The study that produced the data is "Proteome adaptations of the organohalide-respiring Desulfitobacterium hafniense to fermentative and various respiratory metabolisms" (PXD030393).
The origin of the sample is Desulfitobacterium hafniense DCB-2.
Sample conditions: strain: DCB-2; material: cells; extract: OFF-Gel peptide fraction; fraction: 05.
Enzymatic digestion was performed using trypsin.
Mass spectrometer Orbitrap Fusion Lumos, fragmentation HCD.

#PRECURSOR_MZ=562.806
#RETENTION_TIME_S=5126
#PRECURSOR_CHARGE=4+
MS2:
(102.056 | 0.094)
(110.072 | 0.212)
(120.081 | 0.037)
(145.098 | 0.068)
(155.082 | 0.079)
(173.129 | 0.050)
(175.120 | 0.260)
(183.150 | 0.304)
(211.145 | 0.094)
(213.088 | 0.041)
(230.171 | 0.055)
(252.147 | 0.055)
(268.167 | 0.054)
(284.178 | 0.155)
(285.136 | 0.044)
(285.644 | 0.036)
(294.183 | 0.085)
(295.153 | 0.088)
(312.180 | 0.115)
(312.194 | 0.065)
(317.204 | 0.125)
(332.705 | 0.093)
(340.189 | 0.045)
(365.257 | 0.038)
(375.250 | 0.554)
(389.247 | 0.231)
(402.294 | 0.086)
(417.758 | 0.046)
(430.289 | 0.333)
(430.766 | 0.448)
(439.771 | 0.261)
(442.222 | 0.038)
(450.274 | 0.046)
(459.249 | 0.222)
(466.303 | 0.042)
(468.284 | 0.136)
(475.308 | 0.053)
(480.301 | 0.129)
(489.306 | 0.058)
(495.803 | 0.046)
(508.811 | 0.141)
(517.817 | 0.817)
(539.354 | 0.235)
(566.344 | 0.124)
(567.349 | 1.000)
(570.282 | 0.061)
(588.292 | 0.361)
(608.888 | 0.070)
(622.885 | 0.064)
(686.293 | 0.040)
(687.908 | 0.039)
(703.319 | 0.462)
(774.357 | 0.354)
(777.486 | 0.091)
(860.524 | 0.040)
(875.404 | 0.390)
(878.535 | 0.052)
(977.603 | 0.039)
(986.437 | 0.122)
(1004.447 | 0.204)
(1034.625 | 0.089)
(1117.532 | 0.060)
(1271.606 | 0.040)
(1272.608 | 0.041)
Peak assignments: 175.120 is y1 +R | 312.180 is y2 +H | 459.249 is y3 +F | 588.292 is y4 +E | 703.319 is y5 +D | 774.357 is y6 +A | 875.404 is y7 +T | 1004.447 is y8 +E | 1117.532 is y9 +L | 1271.606 is y11 +GP | 317.204 is b1 +(tmt)-S | 430.289 is b2 +L | 567.349 is b3 +H | 284.178 is b3^2+ | 332.705 is b4^2+ +P | 777.486 is b5 +I | 389.247 is b5^2+ | 878.535 is b6 +T | 439.771 is b6^2+ | 977.603 is b7 +V | 489.306 is b7^2+ | 1034.625 is b8 +G | 517.817 is b8^2+ | 566.344 is b9^2+ +P | 622.885 is b10^2+ +L | 295.153 is y2-NH3 | 442.222 is y3-NH3 | 570.282 is y4-H2O | 285.644 is y4-H2O^2+ | 686.293 is y5-NH3 | 986.437 is y8-H2O | 860.524 is b6-H2O | 430.766 is b6-H2O^2+ | 480.301 is b7-H2O^2+ | 508.811 is b8-H2O^2+ | 402.294 is a2 | 539.354 is a3 | 155.082 is int GP | 183.150 is int PI-CO | 211.145 is int PI | 268.167 is int GPL | 285.136 is int FH | 294.183 is int PIT-H2O | 312.194 is int PIT | 340.189 is int PLE | 468.284 is int PITVG | 102.056 is imm E | 110.072 is imm H | 120.081 is imm F | 230.171 is whole tag | 1272.608 is y11 isotope
Best match: (tmt)-SLHPITVGPLETADEFHR
Probability correct: 99%
PTMs: a TMT 6/10/11-plex tag on the N-terminus; Share of listed intensity explained: 88%; Bonds covered: 17 of 17; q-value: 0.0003; From protein: Uncharacterized protein (Dhaf_3035, B8FZZ7); Position in protein: 645-662; Protein's organism: Desulfitobacterium hafniense; Termini: one end was not made by the enzyme